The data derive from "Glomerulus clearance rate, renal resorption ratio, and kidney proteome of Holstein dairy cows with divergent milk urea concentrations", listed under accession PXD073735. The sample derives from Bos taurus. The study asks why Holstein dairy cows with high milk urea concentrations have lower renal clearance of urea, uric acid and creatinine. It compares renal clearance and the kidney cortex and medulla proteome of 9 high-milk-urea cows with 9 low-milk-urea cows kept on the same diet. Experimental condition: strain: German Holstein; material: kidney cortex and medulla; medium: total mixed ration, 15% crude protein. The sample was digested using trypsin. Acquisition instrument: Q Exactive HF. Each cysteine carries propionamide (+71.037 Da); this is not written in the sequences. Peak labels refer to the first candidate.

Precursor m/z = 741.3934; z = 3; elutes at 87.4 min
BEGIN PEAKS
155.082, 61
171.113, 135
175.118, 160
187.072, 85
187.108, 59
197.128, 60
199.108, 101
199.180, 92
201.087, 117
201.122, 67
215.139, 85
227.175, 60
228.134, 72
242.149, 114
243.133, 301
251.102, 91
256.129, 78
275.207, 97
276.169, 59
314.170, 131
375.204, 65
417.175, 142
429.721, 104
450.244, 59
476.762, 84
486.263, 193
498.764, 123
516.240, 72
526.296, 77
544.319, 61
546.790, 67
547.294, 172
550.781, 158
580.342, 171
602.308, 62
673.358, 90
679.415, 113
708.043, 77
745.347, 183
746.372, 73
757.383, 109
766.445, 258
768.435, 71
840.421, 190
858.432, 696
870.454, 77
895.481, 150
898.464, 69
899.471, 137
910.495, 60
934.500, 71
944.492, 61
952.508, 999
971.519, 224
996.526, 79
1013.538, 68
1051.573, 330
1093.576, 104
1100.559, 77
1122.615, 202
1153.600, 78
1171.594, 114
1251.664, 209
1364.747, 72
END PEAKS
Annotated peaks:
275.21,y2 +KK
580.34,y5 +SAF
679.42,y6 +V
766.45,y7 +S
895.48,y8 +E
952.51,y9 +G
476.76,y9²⁺
1051.57,y10 +V
526.30,y10²⁺
1122.62,y11 +A
1251.66,y12 +E
1364.75,y13 +I
910.50,y18²⁺
199.11,b2 +TP
256.13,b3 +G
745.35,b8
858.43,b9 +I
971.52,b10 +I
1100.56,b11 +E
1171.59,b12 +A
934.50,y9-H2O
840.42,b9-H2O
1153.60,b12-H2O
171.11,a2
228.13,a3
155.08,int PG
187.07,int GE
187.11,int SV
199.18,int II-CO
201.09,int EA
215.14,int IE-CO
227.18,int II
242.15,int AGI
243.13,int IE
276.17,int FK
314.17,int IEA
417.18,int PGFD
Putative IDs:
#1 TPGFDVAGIIEAVGESVSAFKK - high
Chemical formula: C101H160N24O32
Monoisotopic mass: 2221.1630 Da
Share of listed intensity explained: 71%
Bond coverage: 14 of 21
From protein: Zeta-crystallin (CRYZ, O97764)
Position in protein: 68-89
Species: Bos taurus
Neutral mass: 2221.158 Da